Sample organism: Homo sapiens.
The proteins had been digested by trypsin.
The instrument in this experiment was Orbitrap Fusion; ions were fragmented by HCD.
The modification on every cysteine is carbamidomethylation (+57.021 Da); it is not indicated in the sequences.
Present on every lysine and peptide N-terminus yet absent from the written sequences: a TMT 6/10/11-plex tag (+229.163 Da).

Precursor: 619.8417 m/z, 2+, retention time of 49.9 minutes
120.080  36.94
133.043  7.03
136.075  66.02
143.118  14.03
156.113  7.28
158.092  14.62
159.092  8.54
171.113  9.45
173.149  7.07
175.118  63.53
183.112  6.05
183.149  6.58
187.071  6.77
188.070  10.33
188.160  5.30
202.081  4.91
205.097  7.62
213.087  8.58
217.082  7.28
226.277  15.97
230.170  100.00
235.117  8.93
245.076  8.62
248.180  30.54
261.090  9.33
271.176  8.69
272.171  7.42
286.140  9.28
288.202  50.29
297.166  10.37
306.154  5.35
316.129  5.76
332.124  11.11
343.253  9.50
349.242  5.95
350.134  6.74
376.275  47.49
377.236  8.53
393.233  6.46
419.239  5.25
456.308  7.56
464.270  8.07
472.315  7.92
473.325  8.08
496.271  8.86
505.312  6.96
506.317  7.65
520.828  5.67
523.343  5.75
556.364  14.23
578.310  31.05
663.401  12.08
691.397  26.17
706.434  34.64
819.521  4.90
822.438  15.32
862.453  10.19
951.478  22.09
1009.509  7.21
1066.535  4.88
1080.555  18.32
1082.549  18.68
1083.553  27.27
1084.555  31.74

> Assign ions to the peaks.
175.118 is y1 +R, 288.202 is y2 +I, 862.453 is y7, 377.236 is b1 +F, 464.270 is b2 +S, 578.310 is b3 +N, 691.397 is b4 +I, 822.438 is b5 +M, 951.478 is b6 +E, 158.092 is y1-NH3, 271.176 is y2-NH3, 349.242 is a1, 663.401 is a4, 120.080 is immonium F, 230.170 is intact tag

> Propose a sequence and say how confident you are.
{"FSNIMEIR": "almost certain, 99%"}

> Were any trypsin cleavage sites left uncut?
Zero missed sites.

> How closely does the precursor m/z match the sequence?
We calculate m/z 619.8419, so the error is -0.3 ppm.

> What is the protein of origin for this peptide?
Solute carrier family 35 member F5 (SLC35F5, Q8WV83), residues 196 to 203.

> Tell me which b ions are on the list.
b1, b2, b3, b4, b5 and b6.